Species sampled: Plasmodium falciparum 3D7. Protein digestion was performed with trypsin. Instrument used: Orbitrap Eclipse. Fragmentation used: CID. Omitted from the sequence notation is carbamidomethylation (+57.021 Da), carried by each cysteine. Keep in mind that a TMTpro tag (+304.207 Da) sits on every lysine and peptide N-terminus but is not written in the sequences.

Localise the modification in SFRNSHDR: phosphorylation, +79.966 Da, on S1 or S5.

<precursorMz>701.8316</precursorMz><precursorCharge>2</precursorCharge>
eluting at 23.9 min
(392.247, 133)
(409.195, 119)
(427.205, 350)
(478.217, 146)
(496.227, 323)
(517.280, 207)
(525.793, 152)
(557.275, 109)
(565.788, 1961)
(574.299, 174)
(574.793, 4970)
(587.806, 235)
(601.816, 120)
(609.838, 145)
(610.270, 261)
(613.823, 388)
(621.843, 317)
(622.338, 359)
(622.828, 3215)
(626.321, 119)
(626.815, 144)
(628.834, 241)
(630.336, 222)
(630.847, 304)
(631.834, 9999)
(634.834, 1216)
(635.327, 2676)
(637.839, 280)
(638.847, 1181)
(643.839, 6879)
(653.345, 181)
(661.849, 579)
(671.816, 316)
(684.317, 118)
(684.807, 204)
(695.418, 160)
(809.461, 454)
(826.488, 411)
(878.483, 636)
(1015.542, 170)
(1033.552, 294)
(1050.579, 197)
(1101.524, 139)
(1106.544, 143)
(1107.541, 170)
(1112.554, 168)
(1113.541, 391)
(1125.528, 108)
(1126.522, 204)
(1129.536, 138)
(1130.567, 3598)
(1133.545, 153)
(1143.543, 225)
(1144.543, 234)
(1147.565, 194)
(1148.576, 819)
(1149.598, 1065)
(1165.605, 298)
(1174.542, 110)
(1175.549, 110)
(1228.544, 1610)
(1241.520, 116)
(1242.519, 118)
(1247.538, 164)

The modified site is S5, giving SFRNS[Phospho]HDR. S5, not S1, is consistent with b1 at 392.247, b3 at 695.418 and b4 at 809.461.

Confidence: 0.99
Peak identities: 392.25 (b1), 409.20 (y3-H2O), 427.21 (y3), 496.23 (y4-H3PO4), 565.79 (b7-H3PO4^2), 610.27 (y5-H3PO4), 695.42 (b3), 809.46 (b4), 878.48 (b5-H3PO4), 1015.54 (b6-H3PO4), 1130.57 (b7-H3PO4), 1228.54 (b7)